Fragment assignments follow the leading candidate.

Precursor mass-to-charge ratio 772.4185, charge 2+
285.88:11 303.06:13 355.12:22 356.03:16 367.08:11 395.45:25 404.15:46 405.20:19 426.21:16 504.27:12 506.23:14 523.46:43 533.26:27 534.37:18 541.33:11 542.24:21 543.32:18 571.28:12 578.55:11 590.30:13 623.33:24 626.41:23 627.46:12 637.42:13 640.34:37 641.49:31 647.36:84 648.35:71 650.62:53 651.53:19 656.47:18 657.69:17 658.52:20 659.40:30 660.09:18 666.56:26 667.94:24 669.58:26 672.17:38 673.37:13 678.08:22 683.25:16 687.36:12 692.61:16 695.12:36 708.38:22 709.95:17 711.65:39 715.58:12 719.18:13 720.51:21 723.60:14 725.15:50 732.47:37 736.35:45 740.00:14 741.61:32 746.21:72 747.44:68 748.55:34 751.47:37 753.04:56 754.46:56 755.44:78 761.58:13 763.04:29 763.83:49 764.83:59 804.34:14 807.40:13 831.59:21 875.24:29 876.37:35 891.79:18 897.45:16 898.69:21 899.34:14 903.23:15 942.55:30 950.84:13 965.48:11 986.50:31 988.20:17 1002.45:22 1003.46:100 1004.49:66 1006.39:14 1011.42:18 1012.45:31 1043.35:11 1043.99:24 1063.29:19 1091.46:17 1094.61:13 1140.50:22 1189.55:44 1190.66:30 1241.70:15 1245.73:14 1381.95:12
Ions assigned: 303.06 (y2), 404.15 (y3), 533.26 (y4), 647.36 (y5), 746.21 (y6), 875.24 (y7), 1003.46 (y8), 1189.55 (y10), 659.40 (y11++), 355.12 (b3), 541.33 (b5), 897.45 (b8), 1011.42 (b9), 1140.50 (b10), 1241.70 (b11), 1004.49 (y8 M+1), 1190.66 (y10 M+1)
Candidate peptides:
* LLQSVQEVNETQR (very high, 99%)
Molecular formula: C64H110N20O24 | Calculated monoisotopic mass: 1542.8002 Da | Backbone bonds with an ion: 9 of 12 | Measured neutral mass: 1542.822 Da | Order taken from the database: S4-V5, Q12-R13

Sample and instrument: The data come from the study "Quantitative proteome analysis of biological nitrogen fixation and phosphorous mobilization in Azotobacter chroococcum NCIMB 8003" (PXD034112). The sample: organism: Azotobacter chroococcum; strain: NCIMB 8003; material: cells. The sample was digested using trypsin. Recorded with CID fragmentation (instrument: Orbitrap Fusion). Fragment tolerance: 0.5 m/z.